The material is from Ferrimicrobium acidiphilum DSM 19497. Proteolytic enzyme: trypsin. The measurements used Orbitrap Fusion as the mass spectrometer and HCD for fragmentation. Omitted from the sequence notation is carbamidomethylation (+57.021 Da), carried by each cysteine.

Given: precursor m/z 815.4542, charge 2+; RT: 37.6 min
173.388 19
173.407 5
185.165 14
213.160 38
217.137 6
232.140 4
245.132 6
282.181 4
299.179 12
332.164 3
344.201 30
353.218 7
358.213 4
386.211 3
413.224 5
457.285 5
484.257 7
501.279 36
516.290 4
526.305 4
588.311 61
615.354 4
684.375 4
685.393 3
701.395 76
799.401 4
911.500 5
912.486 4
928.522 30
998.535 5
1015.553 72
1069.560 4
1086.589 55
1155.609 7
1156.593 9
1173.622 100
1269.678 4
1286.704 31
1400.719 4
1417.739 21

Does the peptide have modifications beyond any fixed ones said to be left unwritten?
None.

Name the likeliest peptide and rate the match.
VLMLSASNIISPATGR
Chance of being right: 99%

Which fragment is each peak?
232.140 y2; 501.279 y5; 588.311 y6; 701.395 y7; 928.522 y9; 1015.553 y10; 1086.589 y11; 1173.622 y12; 1286.704 y13; 1417.739 y14; 213.160 b2; 344.201 b3; 457.285 b4; 615.354 b6; 386.211 y4-H2O; 998.535 y10-NH3; 1069.560 y11-NH3; 1155.609 y12-H2O; 1156.593 y12-NH3; 1269.678 y13-NH3; 1400.719 y14-NH3; 526.305 b5-H2O; 684.375 b7-H2O; 799.401 b8-NH3; 911.500 b9-H2O; 912.486 b9-NH3; 185.165 a2; 217.137 internal-LM-CO; 245.132 internal-LM; 332.164 internal-MLS

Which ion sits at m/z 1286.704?
The ion observed at m/z 1286.704 is y13. It represents the last 13 residues (LSASNIISPATGR), charge 1+.

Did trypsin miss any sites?
No missed sites.